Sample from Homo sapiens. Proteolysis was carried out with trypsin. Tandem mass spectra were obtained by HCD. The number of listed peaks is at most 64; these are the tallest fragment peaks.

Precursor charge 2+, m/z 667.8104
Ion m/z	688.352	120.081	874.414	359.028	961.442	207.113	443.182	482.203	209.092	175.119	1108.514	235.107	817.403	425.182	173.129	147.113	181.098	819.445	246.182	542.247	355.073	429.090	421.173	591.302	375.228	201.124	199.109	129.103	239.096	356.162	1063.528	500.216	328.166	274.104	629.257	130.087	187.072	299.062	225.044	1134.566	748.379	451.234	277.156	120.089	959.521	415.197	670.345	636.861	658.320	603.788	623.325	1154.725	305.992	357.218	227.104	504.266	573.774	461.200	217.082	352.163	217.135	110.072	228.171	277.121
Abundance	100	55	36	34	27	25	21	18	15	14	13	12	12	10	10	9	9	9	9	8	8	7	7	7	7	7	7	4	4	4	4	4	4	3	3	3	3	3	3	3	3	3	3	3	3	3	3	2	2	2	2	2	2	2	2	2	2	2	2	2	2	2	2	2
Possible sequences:
1. EPFSGEPSEEVK [0.99]
Mods: none
Explained intensity: 65%
Backbone bonds with an ion: 10 of 11
Protein match: GON-4-like protein (GON4L, Q3T8J9)
Residues: 154-165
Protein's organism: Homo sapiens
Precursor neutral mass: 1333.606 Da
Order taken from the database: E1-P2
Explained peaks: 688.352 y6+, 120.081 imm. F, 874.414 y8+, 961.442 y9+, 207.113 int FS-CO, 209.092 b2-H2O+, 1108.514 y10+, 235.107 int FS, 817.403 y7+, 147.113 y1+, 246.182 y2+, 542.247 int PSEEV, 421.173 int FSGE, 591.302 y5+, 375.228 y3+, 199.109 a2+, 129.103 y1-H2O+, 356.162 b3-H2O+, 500.216 b5-H2O+, 274.104 int SGE, 629.257 b6-H2O+, 130.087 y1-NH3+, 187.072 int GE, 670.345 y6-H2O+, 357.218 y3-H2O+, 227.104 b2+, 504.266 y4+, 461.200 b4+, 217.082 int SE, 228.171 y2-H2O+